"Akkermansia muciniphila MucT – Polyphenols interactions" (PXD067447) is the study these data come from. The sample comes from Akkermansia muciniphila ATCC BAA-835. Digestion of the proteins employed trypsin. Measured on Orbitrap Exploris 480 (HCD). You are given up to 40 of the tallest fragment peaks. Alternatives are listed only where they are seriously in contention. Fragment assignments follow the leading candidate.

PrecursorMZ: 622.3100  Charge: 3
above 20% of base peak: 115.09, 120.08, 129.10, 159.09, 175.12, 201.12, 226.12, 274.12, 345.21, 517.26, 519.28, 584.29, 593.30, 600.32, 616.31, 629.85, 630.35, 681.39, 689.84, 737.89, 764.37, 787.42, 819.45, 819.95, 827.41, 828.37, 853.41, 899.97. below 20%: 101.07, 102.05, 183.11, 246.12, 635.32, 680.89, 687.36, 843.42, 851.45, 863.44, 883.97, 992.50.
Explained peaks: 102.05 (imm. E), 115.09 (a2), 120.08 (imm. F), 519.28 (y8^2), 616.31 (parent-H2O^3), 635.32 (y5), 689.84 (y11^2), 828.37 (b8), 853.41 (y14-NH3^2)
Rank 1: AAGMRPEDVFRLMRES
How sure: 90%
Modified residues: none; Precursor mass error: -0.1 ppm; Backbone bonds with an ion: 3 of 15; Organism: Akkermansia muciniphila; Observed mass: 1863.908 Da
Another precursor seems to contribute: YFRPAEVEQLLGDPTK, charge 3, m/z 621.66; its peaks: 345.21 (y3), 517.26 (y5), 630.35 (y6), 764.37 (b6), 863.44 (b7)